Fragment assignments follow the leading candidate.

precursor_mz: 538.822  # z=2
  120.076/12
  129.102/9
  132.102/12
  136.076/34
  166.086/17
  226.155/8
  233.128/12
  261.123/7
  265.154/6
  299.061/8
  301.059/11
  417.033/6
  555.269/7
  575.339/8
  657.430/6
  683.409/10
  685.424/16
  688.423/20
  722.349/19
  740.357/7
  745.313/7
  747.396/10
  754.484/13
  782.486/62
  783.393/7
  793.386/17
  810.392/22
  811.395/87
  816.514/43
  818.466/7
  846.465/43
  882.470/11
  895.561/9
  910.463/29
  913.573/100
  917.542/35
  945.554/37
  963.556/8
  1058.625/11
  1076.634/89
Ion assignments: y1 (132.102), y5 (575.339), y6 (688.423), y7 (816.514), y8 (913.573), b2 (261.123), b7 (846.465), y8-H2O (895.561), a2 (233.128), parent (1076.634), internal PKLKTD (683.409), imm. Y (136.076)
Possible peptides:
* YPKLKTDVL	99%
PTMs: none | Chemical formula: C51H85N11O14 | Monoisotopic mass: 1075.6277 Da | Explained intensity: 44% | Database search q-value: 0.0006 | Source protein: Translation initiation factor eIF2B subunit gamma (EIF2B3, Q9NR50) | Protein positions: 94-102 | Precursor neutral mass: 1075.629 Da | Order not shown by the fragments: K5-D7

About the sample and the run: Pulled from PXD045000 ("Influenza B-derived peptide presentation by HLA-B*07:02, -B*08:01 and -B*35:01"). Species sampled: Homo sapiens. Measurement was carried out with no protease digestion. Run on Q Exactive.